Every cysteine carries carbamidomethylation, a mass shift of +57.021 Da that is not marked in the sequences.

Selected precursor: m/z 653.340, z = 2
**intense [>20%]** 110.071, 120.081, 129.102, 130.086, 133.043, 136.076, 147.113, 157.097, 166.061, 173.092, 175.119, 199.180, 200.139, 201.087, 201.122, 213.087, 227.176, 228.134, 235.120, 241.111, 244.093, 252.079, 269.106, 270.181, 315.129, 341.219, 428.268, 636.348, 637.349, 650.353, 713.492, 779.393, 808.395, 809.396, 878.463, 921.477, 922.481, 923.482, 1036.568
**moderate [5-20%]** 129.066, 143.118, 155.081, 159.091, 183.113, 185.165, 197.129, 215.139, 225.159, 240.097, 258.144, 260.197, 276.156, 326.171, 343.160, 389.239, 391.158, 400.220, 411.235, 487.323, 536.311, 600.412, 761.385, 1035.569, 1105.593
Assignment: AENLVENFLEK
Match confidence: 99%
Modified residues: none
Molecular formula: C58H92N14O20
Intensity explained: 31%
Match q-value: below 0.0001
Protein match: Caspase-12 (Casp12, O08736)
Position in protein: 55-65
Taxon: Mus musculus
Ion assignments:
Imm-F 120.081
y1-H2O 129.102
y1-NH3 130.086
y1 147.113
a2 173.092
b2 201.087
y2-H2O 258.144
y2 276.156
b3 315.129
int. VEN 343.160
y3 389.239
y4 536.311
y5 650.353
y6-H2O 761.385
y6 779.393
y7 878.463
y9 1105.593
Likely co-fragmented peptide: GVLILGDAYNLR (2+), giving b2 157.097, y1 175.119, b3 270.181, y5 636.348, y7 808.395, y8 921.477

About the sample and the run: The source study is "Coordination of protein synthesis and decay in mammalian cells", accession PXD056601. Species sampled: Mus musculus. Digestion was done with trypsin. Fragment spectra were generated by HCD and measured on Orbitrap Exploris 480.